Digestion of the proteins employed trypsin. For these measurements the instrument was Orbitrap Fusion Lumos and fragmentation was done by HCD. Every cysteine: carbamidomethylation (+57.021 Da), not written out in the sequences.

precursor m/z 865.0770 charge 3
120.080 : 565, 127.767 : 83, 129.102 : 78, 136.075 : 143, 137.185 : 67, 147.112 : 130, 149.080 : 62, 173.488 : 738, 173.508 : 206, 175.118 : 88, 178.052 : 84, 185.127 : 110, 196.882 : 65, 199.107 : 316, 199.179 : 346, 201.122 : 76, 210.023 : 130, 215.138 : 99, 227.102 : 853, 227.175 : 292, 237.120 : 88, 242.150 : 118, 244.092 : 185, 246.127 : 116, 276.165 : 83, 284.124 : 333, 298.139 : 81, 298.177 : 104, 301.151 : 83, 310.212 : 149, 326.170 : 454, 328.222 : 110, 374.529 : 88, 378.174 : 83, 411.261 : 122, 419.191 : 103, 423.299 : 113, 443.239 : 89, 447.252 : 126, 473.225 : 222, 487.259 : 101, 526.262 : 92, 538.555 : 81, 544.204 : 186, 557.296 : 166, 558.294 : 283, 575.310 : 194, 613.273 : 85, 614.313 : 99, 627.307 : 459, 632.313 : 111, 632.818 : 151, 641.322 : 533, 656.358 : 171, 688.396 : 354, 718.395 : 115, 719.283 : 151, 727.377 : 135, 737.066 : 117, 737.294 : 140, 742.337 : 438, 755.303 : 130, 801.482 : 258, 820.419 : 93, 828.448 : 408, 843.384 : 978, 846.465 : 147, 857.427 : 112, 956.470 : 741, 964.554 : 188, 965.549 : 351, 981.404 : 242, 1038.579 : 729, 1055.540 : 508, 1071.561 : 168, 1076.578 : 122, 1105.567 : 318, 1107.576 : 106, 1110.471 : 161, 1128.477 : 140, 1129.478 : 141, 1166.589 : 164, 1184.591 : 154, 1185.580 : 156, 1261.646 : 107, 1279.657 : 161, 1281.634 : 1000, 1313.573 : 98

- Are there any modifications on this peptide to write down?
  The answer is no.

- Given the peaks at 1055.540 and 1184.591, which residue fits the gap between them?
  Difference 129.051, in line with glutamate (E) (residue mass 129.043).

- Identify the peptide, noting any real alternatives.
  #1 TSTFCGTPEFLAPEVLTDTSYTR - 99%

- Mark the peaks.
  * 1281.634 = y11
* 843.384 = y7
* 956.470 = y8
* 120.080 = immonium F
* 641.322 = y11^2
* 1055.540 = y9
* 627.307 = y5
* 326.170 = PEV internal
* 742.337 = y6
* 558.294 = PEFLA internal
* 981.404 = b9
* 1110.471 = b10-18
* 1184.591 = y10
* 632.818 = y11-18^2 13C
* 136.075 = immonium Y
* 1129.478 = b10 13C
* 737.294 = b7-18
* 1128.477 = b10
* 755.303 = b7
* 632.313 = y11-18^2
* 419.191 = b4-18
* 487.259 = PEFL internal
* 526.262 = y4
* 175.118 = y1
* 276.165 = y2
* 298.139 = APE internal

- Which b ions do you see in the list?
  b7, b9 and b10.

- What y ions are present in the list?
  y1, y2, y4, y5, y6, y7, y8, y9, y10 and y11.

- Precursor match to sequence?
  Computed m/z 865.0757, giving +1.5 ppm error.

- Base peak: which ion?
  m/z 1281.634 corresponds to y11, i.e. the last 11 residues (PEVLTDTSYTR), charge 1+.